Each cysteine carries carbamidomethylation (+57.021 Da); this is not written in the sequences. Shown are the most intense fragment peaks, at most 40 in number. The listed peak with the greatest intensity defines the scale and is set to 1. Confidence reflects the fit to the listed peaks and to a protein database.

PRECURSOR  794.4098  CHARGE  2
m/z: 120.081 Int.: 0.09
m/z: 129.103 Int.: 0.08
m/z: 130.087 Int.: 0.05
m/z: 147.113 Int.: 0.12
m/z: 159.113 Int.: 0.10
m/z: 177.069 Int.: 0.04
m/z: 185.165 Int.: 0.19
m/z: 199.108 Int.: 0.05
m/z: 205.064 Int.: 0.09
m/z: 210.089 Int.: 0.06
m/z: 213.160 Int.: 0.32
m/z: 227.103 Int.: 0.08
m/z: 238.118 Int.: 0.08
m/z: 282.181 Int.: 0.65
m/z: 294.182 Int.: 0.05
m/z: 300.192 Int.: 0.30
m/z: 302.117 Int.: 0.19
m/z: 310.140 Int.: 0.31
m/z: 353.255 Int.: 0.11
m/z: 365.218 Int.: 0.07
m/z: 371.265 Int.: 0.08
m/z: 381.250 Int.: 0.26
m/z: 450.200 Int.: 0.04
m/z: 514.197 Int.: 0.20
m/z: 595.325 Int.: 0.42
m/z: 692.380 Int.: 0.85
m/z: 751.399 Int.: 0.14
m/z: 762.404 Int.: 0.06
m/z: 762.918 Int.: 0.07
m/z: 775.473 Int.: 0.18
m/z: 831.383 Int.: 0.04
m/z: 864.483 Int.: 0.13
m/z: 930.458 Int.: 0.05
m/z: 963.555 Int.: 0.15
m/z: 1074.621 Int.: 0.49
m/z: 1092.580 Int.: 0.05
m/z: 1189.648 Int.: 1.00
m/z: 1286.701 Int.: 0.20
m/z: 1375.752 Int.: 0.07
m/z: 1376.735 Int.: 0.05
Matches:
  M[Oxidation]GPPDPILGVTEAFK (very high, 99%)
Chemical formula: C72H114N16O22S
Mass error: +2.3 ppm
Share of listed intensity explained: 65%
From protein: Aspartate aminotransferase, mitochondrial (GOT2, P00505)
Measured neutral mass: 1586.805 Da
Annotation:
1189.648 → y11
692.380 → y13²⁺
1074.621 → y10
595.325 → y11²⁺
310.140 → internal PPD
381.250 → internal PILG
514.197 → b5
1286.701 → y12
302.117 → b3
751.399 → y7
864.483 → y8
147.113 → y1
205.064 → b2
120.081 → F immonium
129.103 → y1-H2O
238.118 → b3-CH4SO
365.218 → y3
762.404 → prec-CH4SO²⁺
294.182 → y2
130.087 → y1-NH3
450.200 → b5-CH4SO
177.069 → a2

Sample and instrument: Species of origin: Homo sapiens. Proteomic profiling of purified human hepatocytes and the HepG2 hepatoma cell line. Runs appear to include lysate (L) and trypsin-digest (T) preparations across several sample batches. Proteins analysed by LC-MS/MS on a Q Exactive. Ion dissociation was performed by HCD.